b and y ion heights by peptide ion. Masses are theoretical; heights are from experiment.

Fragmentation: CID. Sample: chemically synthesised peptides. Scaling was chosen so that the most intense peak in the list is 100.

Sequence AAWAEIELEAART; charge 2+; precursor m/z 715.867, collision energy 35
276.167 4 y2
329.161 2 b3
347.204 4 y3
400.198 3 b4
418.241 6 y4
516.272 1 y9²⁺
529.241 6 b5
547.283 5 y5
551.791 1 y10²⁺
642.325 16 b6
644.830 2 y11²⁺
656.338 100 b12²⁺
660.367 4 y6
680.349 4 y12²⁺
771.367 6 b7
789.410 5 y7
884.451 9 b8
902.494 3 y8
1013.494 11 b9
1031.537 3 y9
1084.531 8 b10
1102.574 1 y10
1155.568 11 b11

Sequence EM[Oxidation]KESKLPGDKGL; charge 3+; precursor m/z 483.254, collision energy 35
189.123 3 y2
293.663 91 y6²⁺
311.131 1 b5²⁺
317.218 1 y3
350.205 29 y7²⁺
375.179 3 b6²⁺
405.180 7 b3
414.253 41 y8²⁺
431.721 8 b7²⁺
432.245 7 y4
457.769 21 y9²⁺
489.267 7 y5
522.290 4 y10²⁺
534.223 4 b4
566.271 1 b10²⁺
586.320 100 y6
621.255 9 b5
630.319 4 b11²⁺
658.829 13 b12²⁺
659.855 7 y12²⁺
699.404 7 y7
749.350 4 b6
827.499 1 y8
862.434 4 b7

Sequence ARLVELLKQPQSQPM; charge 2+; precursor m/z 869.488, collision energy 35
247.111 4 y2
341.230 2 b3
375.170 3 y3
398.258 2 b7²⁺
440.298 9 b4
462.202 3 y4
472.237 2 y8²⁺
526.335 4 b9²⁺
569.341 28 b5
574.861 2 b10²⁺
585.321 1 y10²⁺
590.260 3 y5
638.890 3 b11²⁺
649.842 2 y11²⁺
682.425 29 b6
687.313 65 y6
699.376 4 y12²⁺
746.436 38 b13²⁺
755.919 6 y13²⁺
794.962 10 b14²⁺
795.509 67 b7
815.372 16 y7
833.969 12 y14²⁺
923.604 58 b8
943.467 15 y8
1051.662 100 b9
1056.551 6 y9
1148.715 5 b10
1169.635 7 y10
1276.774 11 b11
1298.677 2 y11
1363.806 6 b12
1491.864 15 b13
1510.830 1 y13

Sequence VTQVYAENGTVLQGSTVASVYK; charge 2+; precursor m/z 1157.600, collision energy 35
409.245 4 y3
428.250 2 b4
496.277 18 y4
567.314 34 y5
591.314 6 b5
662.351 7 b6
666.382 9 y6
767.430 13 y7
791.393 11 b7
854.462 14 y8
862.447 2 y17²⁺
905.436 11 b8
911.483 100 y9
943.978 10 y18²⁺
962.458 8 b9
993.513 5 y19²⁺
1039.542 65 y10
1057.542 8 y20²⁺
1063.505 14 b10
1108.066 4 y21²⁺
1152.626 1 y11
1162.574 7 b11
1251.694 34 y12
1275.658 22 b12
1352.742 14 y13
1403.717 35 b13
1409.763 43 y14
1460.738 7 b14
1523.806 36 y15
1547.770 9 b15
1648.818 3 b16
1652.849 28 y16
1723.886 26 y17
1747.886 15 b17
1818.923 15 b18
1886.949 16 y18
1905.955 5 b19
1986.018 2 y19

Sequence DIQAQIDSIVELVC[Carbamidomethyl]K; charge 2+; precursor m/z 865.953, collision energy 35
307.143 55 y2
357.177 15 b3
406.212 31 y3
428.214 22 b4
430.749 2 y7²⁺
474.265 4 y8²⁺
519.296 32 y4
531.779 2 y9²⁺
556.273 21 b5
588.321 2 y10²⁺
648.339 66 y5
652.350 10 y11²⁺
669.357 41 b6
687.869 4 y12²⁺
747.407 54 y6
751.898 58 y13²⁺
784.384 18 b7
808.440 12 y14²⁺
860.491 2 y7
871.416 1 b8
947.523 30 y8
984.500 26 b9
1062.550 95 y9
1083.568 48 b10
1175.634 58 y10
1212.611 30 b11
1303.693 32 y11
1325.695 51 b12
1374.730 30 y12
1424.763 100 b13
1502.788 2 y13
1584.794 16 b14

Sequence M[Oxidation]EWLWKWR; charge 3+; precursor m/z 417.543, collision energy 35
245.150 33 y3²⁺
338.190 33 y4²⁺
361.198 50 y2
394.732 100 y5²⁺
487.772 83 y6²⁺
489.293 17 y3
552.293 67 y7²⁺
576.249 33 b4

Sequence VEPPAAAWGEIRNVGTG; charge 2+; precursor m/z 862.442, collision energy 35
326.171 29 b3
333.177 1 y4
423.224 5 b4
447.220 3 y5
494.261 9 b5
544.778 2 y10²⁺
565.298 20 b6
580.296 3 y11²⁺
603.321 33 y6
615.815 2 y12²⁺
636.335 26 b7
639.336 9 b12²⁺
651.333 6 y13²⁺
696.357 20 b13²⁺
699.860 44 y14²⁺
716.405 30 y7
745.891 76 b14²⁺
748.386 10 y15²⁺
774.402 23 b15²⁺
812.908 9 y16²⁺
822.414 36 b8
824.926 58 b16²⁺
845.448 23 y8
879.436 5 b9
902.469 75 y9
1008.479 18 b10
1088.548 71 y10
1121.563 13 b11
1159.585 58 y11
1230.623 21 y12
1277.664 13 b12
1301.660 7 y13
1391.707 5 b13
1398.712 100 y14
1490.775 2 b14

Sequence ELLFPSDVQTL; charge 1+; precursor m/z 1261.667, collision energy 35
759.388 100 y7
802.398 5 b7
901.467 26 b8
906.457 56 y8
1019.541 11 y9
1029.525 24 b9
1130.573 29 b10

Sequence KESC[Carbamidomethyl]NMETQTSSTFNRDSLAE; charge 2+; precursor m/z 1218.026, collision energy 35
534.241 1 y5
570.270 2 y10²⁺
605.247 4 b10²⁺
613.786 1 y11²⁺
619.250 5 b5
648.763 1 b11²⁺
690.342 9 y6
692.279 2 b12²⁺
742.803 3 b13²⁺
750.291 6 b6
778.863 2 y14²⁺
804.385 16 y7
816.337 4 b14²⁺
843.384 6 y15²⁺
873.359 5 b15²⁺
879.333 18 b7
908.905 4 y16²⁺
951.453 32 y8
965.926 11 y17²⁺
980.381 12 b8
1008.923 100 b17²⁺
1045.941 6 y18²⁺
1052.501 32 y9
1089.457 13 y19²⁺
1108.440 42 b9
1139.533 31 y10
1144.500 89 b20²⁺
1153.979 58 y20²⁺
1209.487 21 b10
1226.565 32 y11
1296.520 8 b11
1327.612 42 y12
1383.552 5 b12
1455.671 21 y13
1484.599 6 b13
1556.719 57 y14
1631.668 6 b14
1685.761 22 y15
1745.711 6 b15
1816.802 10 y16
1930.845 6 y17

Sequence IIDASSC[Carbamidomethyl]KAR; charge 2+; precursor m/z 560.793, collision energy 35
175.119 4 y1
227.175 11 b2
246.156 4 y2
311.160 3 y5²⁺
342.202 20 b3
354.677 5 y6²⁺
374.251 5 y3
390.195 29 y7²⁺
413.239 5 b4
447.709 94 y8²⁺
473.737 2 b9²⁺
500.271 4 b5
504.251 41 y9²⁺
534.282 20 y4
587.304 3 b6
621.314 21 y5
708.346 39 y6
747.334 4 b7
779.383 27 y7
894.410 100 y8
946.466 6 b9
1007.494 2 y9

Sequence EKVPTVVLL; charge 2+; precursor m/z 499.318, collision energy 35
227.637 1 b4²⁺
245.186 58 y2
258.145 3 b2
344.254 25 y3
357.213 15 b3
377.229 11 b7²⁺
433.771 100 b8²⁺
443.323 4 y4
454.266 2 b4
544.370 3 y5
555.314 1 b5
641.423 46 y6
654.382 15 b6
740.492 13 y7
753.451 40 b7
866.535 22 b8